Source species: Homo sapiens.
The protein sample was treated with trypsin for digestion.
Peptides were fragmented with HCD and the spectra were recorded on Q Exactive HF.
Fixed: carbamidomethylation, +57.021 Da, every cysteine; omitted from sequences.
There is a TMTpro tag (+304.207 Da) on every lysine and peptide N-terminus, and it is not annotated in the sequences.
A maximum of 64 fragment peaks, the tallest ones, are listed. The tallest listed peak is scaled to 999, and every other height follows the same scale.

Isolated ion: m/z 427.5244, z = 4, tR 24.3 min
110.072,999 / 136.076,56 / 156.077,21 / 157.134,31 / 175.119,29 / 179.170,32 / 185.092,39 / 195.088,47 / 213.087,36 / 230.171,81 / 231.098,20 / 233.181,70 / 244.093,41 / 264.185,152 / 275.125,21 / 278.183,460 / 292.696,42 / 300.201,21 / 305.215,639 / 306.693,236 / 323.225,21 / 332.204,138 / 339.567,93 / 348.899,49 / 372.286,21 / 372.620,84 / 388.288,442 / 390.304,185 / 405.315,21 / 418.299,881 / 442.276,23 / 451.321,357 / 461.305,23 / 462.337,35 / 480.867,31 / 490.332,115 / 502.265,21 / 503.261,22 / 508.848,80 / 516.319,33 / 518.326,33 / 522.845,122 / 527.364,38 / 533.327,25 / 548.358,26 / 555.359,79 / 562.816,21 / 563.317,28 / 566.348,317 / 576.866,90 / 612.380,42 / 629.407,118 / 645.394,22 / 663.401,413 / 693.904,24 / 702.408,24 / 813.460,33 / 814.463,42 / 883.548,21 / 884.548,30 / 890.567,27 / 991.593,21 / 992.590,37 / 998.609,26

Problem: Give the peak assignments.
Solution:
imm(H): 110.072
PD-CO internal: 185.092
HG internal: 195.088
PD internal: 213.087
b2++: 278.183
cleaved tag: 305.215
b3++: 306.693
y3++: 332.204
b4+++: 348.899
a1: 390.304
b1: 418.299
y1: 451.321
GK-CO internal: 462.337
GK internal: 490.332
b4++: 522.845
a2: 527.364
y4++: 548.358
b2: 555.359
y2: 566.348
y5++: 576.866
b3: 612.380
y6++: 645.394
y3: 663.401
GKPD internal: 702.408

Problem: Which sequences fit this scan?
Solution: {"LHGKPDK": 0.99}